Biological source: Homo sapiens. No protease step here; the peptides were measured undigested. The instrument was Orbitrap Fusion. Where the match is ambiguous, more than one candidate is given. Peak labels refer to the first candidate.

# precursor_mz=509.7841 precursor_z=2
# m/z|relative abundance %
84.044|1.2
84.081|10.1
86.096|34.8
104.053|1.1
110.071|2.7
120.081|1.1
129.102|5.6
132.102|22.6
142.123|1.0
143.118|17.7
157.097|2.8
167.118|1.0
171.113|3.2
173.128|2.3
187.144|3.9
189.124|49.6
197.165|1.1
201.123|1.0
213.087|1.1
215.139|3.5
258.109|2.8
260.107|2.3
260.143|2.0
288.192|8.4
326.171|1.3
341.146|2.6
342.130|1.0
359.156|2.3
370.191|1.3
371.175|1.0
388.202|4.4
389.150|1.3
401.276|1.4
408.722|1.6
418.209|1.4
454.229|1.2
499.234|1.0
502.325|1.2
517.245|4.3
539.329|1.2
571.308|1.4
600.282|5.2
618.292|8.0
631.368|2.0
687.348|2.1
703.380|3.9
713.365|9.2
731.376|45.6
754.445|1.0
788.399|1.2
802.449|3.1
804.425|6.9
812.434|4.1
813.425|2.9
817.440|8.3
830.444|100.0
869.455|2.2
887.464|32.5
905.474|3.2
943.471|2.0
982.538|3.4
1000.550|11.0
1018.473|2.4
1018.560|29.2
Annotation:
b7 830.444
y2 189.124
b6 731.376
Imm-L/I 86.096
b8 887.464
precursor 1018.560
y1 132.102
Imm-K-NH3 84.081
b6-H2O 713.365
y3 288.192
b5 618.292
internal VG-CO 129.102
b5-H2O 600.282
b3 388.202
b4 517.245
b7-H2O 812.434
a6 703.380
internal TL-CO 187.144
internal TL 215.139
y2-H2O 171.113
a7 802.449
b7-NH3 813.425
internal QE 258.109
internal VG 157.097
internal QET-H2O 341.146
internal MQ 260.107
internal QET 359.156
b8-H2O 869.455
b2 260.143
y6 631.368
y4 401.276
internal MQE 389.150
b3-H2O 370.191
y5 502.325
Imm-E-H2O 84.044
Imm-M 104.053
b3-NH3 371.175
b4-H2O 499.234
Proposed peptide: KMQETLVGL (confidence 99%)
PTMs: none
Chemical formula: C44H79N11O14S
Bonds covered: 7 of 8
Protein match: Mitotic spindle assembly checkpoint protein MAD1 (MAD1L1, Q9Y6D9)
Protein positions: 295-303
Species: Homo sapiens